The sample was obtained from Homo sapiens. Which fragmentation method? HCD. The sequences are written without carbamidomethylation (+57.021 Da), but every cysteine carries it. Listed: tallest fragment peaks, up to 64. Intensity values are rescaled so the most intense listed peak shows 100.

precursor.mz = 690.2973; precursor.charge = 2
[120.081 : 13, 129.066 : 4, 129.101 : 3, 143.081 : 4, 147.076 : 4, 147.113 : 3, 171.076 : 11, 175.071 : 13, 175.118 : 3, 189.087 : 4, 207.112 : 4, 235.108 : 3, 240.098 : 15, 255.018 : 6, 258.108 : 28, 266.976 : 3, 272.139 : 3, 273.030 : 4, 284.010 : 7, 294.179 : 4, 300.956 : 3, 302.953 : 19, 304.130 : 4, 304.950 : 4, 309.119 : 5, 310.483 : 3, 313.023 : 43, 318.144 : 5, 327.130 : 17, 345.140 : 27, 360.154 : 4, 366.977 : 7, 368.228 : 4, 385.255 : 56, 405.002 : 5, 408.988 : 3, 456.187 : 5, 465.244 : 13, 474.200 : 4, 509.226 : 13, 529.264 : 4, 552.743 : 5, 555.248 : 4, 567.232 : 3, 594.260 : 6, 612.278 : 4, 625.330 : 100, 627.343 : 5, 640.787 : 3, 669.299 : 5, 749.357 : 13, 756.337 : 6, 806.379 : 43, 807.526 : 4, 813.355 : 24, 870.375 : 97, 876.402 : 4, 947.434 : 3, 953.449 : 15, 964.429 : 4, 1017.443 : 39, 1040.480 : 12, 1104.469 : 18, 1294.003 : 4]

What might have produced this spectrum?
SSTSFGGSGM[+15.9949]GNFK
Chance of being right: 99%

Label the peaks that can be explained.
m/z 147.113: y1
m/z 294.179: y2
m/z 465.244: y4
m/z 612.278: y5
m/z 669.299: y6
m/z 756.337: y7
m/z 813.355: y8
m/z 870.375: y9
m/z 1017.443: y10
m/z 509.226: y10(2+)
m/z 1104.469: y11
m/z 552.743: y11(2+)
m/z 175.071: b2
m/z 567.232: b6
m/z 129.101: y1-18
m/z 749.357: y8-64
m/z 806.379: y9-64
m/z 953.449: y10-64
m/z 1040.480: y11-64
m/z 594.260: y12-18(2+)
m/z 258.108: b3-18
m/z 345.140: b4-18
m/z 147.076: a2
m/z 171.076: int. ST-18
m/z 189.087: int. ST
m/z 207.112: int. SF-28
m/z 235.108: int. SF
m/z 120.081: immonium F

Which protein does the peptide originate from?
DnaJ homolog subfamily B member 6 (DNAJB6, O75190), residues 176 to 189.

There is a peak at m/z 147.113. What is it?
What appears at m/z 147.113 is y1, namely the last residue (K), charge 1+.